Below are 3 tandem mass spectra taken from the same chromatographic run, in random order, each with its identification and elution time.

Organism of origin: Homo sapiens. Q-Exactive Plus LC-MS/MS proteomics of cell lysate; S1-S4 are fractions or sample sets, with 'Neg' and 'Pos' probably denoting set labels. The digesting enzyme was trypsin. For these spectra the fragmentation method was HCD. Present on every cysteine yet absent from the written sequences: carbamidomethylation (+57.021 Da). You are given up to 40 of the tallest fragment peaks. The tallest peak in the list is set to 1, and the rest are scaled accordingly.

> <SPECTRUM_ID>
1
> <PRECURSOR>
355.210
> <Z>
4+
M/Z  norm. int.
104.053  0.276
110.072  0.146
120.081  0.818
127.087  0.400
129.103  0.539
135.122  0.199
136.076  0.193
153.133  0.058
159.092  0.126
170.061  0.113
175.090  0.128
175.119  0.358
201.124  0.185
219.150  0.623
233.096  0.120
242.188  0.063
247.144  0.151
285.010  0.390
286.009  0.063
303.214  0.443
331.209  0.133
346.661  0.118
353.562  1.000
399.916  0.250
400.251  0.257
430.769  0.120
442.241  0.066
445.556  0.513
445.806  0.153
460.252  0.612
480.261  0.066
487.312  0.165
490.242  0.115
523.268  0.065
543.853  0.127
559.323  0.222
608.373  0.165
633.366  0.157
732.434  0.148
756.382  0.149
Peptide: AMELLKVSKDKR (confident)
Explained peaks: 104.053: Imm-M | 175.090: a2 | 175.119: y1 | 303.214: y2 | 430.769: y7²⁺ | 487.312: y8²⁺ | 543.853: y9²⁺ | 608.373: y10²⁺ | 633.366: y5 | 732.434: y6
Elution time: 41.8 minutes

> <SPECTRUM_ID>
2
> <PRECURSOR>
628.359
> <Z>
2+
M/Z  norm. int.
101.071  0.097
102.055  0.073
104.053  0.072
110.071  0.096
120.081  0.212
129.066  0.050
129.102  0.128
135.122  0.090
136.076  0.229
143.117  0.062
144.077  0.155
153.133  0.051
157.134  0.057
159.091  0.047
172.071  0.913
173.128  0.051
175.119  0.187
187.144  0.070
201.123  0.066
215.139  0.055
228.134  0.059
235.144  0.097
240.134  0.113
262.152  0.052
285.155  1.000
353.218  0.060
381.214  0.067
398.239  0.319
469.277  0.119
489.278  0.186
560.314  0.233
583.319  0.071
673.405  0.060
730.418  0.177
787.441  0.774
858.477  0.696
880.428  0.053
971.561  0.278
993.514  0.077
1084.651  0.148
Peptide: [+43.0058]-QLLAGGIAGAVSR (confident)
Explained peaks: 101.071: Imm-Q | 129.066: internal-AG | 144.077: a1 | 172.071: b1 | 175.119: y1 | 228.134: internal-GGI | 262.152: y2 | 285.155: b2 | 381.214: b3-NH3 | 398.239: b3 | 469.277: b4 | 489.278: y5 | 560.314: y6 | 583.319: b6 | 673.405: y7 | 730.418: y8 | 787.441: y9 | 858.477: y10 | 971.561: y11 | 1084.651: y12
Elution time: 161.9 minutes

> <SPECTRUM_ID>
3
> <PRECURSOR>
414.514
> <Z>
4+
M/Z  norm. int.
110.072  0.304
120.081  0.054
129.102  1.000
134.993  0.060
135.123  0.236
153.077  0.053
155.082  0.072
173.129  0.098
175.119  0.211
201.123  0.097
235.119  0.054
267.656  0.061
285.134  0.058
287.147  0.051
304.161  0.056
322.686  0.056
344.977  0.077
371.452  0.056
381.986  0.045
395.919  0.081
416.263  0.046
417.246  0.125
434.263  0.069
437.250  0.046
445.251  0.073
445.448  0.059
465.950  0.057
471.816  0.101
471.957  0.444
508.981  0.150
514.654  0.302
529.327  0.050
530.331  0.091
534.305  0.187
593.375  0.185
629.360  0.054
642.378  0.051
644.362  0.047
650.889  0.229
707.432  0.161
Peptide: LKLDKDRKKILER (confident)
Explained peaks: 175.119: y1 | 304.161: y2 | 395.919: y9³⁺ | 417.246: y3 | 434.263: y10³⁺ | 471.816: y7²⁺ | 471.957: y11³⁺ | 514.654: y12³⁺ | 529.327: y8²⁺ | 530.331: y4 | 593.375: y9²⁺ | 642.378: y10-NH3²⁺ | 650.889: y10²⁺ | 707.432: y11²⁺
Elution time: 35.6 minutes